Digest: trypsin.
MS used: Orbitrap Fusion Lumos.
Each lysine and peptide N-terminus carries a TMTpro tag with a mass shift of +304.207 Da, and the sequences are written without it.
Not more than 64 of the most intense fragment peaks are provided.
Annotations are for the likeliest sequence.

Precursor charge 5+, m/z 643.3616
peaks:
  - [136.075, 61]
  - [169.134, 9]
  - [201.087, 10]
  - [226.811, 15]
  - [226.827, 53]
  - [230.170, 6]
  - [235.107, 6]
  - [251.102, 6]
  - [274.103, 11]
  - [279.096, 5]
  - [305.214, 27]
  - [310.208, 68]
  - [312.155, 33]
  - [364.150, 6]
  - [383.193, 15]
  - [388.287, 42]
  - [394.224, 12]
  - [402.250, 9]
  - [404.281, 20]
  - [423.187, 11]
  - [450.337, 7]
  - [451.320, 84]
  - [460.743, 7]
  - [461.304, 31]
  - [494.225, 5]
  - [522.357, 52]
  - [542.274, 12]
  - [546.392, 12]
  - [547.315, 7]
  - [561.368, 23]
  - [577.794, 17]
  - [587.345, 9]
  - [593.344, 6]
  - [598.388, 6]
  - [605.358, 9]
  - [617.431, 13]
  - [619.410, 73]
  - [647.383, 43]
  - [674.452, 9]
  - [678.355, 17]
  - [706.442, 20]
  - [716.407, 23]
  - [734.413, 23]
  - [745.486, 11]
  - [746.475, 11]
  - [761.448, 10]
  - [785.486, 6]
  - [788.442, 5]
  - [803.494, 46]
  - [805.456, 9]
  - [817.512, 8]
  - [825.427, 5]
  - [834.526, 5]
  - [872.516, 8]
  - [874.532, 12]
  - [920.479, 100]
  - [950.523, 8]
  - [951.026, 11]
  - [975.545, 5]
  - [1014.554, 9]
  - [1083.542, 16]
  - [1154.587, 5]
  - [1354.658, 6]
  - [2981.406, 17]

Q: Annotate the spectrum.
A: y1 at 451.320, y2 at 522.357, y3 at 619.410, y3++ at 310.208, y4 at 706.442, y5 at 803.494, y5++ at 402.250, y6 at 874.532, y9++ at 593.344, b1 at 404.281, b2 at 461.304, b3 at 647.383, b4 at 734.413, b5 at 805.456, b6 at 920.479, b7 at 1083.542, b8 at 1154.587, b10 at 1354.658, b12++ at 950.523, b13++ at 1014.554, y5-H2O at 785.486, b4-H2O at 716.407, internal AE at 201.087, internal YA at 235.107, internal DY-CO at 251.102, internal SAD at 274.103, internal DY at 279.096, internal PVD at 312.155, internal YAE at 364.150, internal PVDA at 383.193, internal LK at 546.392, internal KQ at 561.368, internal ALK at 617.431, internal LKQ at 674.452, internal ALKQ at 745.486, internal EALK at 746.475, imm(Y) at 136.075, whole tag at 305.214, b12++ isotope at 951.026

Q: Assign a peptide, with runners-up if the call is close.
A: VGWSADYAEALKQPVDAPSPAK
Posterior probability: 99%

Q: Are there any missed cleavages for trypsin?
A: 1 missed: after K12.

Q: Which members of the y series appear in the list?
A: y1, y2, y3, y4, y5, y6 and y9.

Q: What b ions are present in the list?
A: b1, b2, b3, b4, b5, b6, b7, b8, b10, b12 and b13.

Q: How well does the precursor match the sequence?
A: The theoretical m/z is 643.3613, which gives an error of +0.5 ppm.